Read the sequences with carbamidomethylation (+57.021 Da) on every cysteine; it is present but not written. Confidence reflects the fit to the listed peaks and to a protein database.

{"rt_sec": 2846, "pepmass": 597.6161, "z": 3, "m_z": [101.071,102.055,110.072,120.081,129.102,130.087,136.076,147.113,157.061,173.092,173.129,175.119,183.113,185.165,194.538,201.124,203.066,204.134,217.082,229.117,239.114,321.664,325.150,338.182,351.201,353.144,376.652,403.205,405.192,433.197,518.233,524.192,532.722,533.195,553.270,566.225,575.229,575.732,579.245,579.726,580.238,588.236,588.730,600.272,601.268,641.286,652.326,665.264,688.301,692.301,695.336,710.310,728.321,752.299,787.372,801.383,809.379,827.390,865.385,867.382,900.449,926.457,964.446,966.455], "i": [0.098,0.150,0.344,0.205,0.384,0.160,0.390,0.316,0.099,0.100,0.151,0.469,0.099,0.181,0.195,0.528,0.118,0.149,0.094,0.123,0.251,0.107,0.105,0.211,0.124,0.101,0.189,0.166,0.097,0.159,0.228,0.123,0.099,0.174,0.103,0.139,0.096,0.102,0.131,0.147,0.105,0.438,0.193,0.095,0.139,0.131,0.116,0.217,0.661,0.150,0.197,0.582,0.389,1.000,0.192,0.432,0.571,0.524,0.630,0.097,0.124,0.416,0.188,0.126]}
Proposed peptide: THVSDTSVVLSM[Oxidation]DNNR
Confidence: very strong
Elemental formula: C71H119N23O29S
Monoisotopic mass: 1789.8265 Da
Intensity explained: 61%
Backbone bonds with an ion: 11 of 15
Precursor neutral mass: 1789.826 Da
What each peak is:
175.119 y(1)
403.205 y(3)
518.233 y(4)
665.264 y(5)
752.299 y(6)
376.652 y(6)^2+
865.385 y(7)
433.197 y(7)^2+
964.446 y(8)
239.114 b(2)
338.182 b(3)
641.286 b(6)
728.321 b(7)
827.390 b(8)
926.457 b(9)
601.268 y(5)-64
688.301 y(6)-64
801.383 y(7)-64
900.449 y(8)-64
710.310 b(7)-18
809.379 b(8)-18
405.192 b(8)-18^2+
173.129 int LS-28
183.113 int LS-18
201.124 int LS
203.066 int SD
217.082 int DT
110.072 Imm-H

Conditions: Origin (species): Homo sapiens. Sample details: material: saliva; clinical group: healthy; fraction: 8. Frag. method: HCD.